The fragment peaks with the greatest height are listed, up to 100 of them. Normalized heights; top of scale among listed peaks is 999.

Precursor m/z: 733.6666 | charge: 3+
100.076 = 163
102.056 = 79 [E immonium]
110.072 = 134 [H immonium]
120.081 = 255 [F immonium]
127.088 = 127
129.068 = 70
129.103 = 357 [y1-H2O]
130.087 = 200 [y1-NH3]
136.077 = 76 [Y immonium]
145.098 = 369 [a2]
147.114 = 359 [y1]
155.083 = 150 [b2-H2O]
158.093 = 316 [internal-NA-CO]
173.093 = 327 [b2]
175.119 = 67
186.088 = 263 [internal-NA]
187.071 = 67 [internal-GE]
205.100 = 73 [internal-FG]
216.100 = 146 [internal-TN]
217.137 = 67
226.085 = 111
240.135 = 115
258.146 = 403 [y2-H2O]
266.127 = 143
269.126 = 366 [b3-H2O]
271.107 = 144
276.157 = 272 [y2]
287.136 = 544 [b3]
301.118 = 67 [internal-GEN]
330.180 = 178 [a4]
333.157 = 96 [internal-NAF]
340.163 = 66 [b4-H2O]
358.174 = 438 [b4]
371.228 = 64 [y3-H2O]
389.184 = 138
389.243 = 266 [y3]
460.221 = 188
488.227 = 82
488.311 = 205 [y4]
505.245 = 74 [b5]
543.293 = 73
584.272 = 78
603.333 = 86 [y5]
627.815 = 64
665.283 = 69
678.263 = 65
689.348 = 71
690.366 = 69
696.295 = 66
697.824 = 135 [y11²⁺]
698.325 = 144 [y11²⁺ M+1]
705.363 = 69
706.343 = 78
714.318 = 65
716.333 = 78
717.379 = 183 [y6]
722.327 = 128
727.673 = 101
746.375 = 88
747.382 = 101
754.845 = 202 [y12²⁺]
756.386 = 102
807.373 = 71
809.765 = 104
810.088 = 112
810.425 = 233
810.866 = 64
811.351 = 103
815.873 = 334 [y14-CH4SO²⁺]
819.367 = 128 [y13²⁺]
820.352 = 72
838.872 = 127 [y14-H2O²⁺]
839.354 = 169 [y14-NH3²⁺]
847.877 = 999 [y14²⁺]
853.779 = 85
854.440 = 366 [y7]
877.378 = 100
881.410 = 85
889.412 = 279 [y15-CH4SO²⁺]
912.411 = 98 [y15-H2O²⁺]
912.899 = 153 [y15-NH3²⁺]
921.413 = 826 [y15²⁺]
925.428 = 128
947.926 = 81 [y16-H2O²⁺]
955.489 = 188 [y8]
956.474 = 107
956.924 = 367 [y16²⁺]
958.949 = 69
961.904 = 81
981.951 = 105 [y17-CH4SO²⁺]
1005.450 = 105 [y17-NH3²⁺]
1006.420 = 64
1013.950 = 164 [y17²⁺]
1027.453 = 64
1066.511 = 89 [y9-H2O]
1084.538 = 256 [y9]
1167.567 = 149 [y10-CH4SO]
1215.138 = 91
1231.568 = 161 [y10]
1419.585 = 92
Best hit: ATNAFGENYM[+15.9949]ETHNDVLEK - 0.99
Modifications: oxidation on M10; Formula: C93H139N25O35S; Theoretical neutral mass: 2197.9586 Da; Mass error: +8.8 ppm; Matched intensity: 73%; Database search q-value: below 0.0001; Protein match: Adenylyl-sulfate reductase (DEACI_0465, A0A8S0XAH9); Protein's organism: Acididesulfobacillus acetoxydans; Observed mass: 2197.978 Da

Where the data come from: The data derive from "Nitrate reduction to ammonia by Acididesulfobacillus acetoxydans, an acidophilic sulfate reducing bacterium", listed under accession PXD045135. Organism: Acididesulfobacillus acetoxydans. The sample: strain: DSM 29876; material: cells; medium: anoxic basal medium with glycerol and yeast extract; time: mid-exponential phase; treatment: nitrate as electron acceptor (20 mM nitrate). Peptides were produced with trypsin as the protease. The measurements used Orbitrap Exploris 480 as the mass spectrometer and HCD for fragmentation.